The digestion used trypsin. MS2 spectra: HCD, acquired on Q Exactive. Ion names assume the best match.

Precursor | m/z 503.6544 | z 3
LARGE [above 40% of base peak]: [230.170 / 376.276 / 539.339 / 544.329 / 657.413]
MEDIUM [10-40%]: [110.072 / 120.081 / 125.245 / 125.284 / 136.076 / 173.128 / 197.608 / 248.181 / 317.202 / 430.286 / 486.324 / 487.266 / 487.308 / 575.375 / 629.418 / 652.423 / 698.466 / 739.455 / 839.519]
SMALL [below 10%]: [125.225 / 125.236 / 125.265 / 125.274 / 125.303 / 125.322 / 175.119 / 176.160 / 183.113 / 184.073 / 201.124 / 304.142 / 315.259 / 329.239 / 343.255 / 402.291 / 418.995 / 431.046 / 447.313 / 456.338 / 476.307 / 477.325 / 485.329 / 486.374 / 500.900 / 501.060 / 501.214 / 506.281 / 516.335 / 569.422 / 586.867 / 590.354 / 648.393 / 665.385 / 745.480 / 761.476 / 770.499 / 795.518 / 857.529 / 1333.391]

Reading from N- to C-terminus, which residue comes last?
That is lysine (K).

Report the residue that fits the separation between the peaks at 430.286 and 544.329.
It works out to 114.043, which fits asparagine (N) (residue mass 114.043).

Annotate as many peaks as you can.
376.276: y1, 539.339: y2, 652.423: y3, 739.455: y4, 317.202: b1, 430.286: b2, 544.329: b3, 657.413: b4, 770.499: b5, 857.529: b6, 839.519: b6-18, 402.291: a2, 516.335: a3, 629.418: a4, 173.128: internal-LS-28, 183.113: internal-LS-18, 201.124: internal-LS, 136.076: immonium Y, 230.170: tag ion

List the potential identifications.
1) [+229.1629]-SINLLSIYK[+229.1629] (0.99)

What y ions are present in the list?
y1, y2, y3 and y4.